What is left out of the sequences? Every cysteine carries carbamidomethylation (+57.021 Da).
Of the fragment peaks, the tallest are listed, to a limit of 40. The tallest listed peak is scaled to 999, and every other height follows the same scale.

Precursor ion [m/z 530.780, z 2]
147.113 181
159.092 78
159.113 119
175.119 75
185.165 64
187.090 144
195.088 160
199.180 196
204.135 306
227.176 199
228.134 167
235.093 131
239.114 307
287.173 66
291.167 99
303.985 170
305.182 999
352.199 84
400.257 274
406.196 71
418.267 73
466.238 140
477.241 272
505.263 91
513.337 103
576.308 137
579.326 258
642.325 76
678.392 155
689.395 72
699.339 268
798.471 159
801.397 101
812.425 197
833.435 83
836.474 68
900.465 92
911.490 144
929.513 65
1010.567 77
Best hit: MMGLEVPVGK (0.99)
Monoisotopic mass: 1059.5457 Da
Explained intensity: 17%
Bonds covered: 5 of 9
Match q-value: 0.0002
Protein: tRNA (cytosine(34)-C(5))-methyltransferase (NSUN2, A0AAA9SZ98)
Residues the ladder does not order: G3-V6, P7-V8
Ion assignments: {"204.135": "y2", "400.257": "y4", "147.113": "y1", "798.471": "y8", "235.093": "a2", "929.513": "y9"}

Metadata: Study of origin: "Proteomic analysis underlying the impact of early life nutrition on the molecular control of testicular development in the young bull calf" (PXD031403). The sample under study is from Bos taurus. Recorded for this sample: material: testes parenchyma. Proteolytic enzyme: trypsin. Acquisition details: instrument Q Exactive, fragmentation HCD.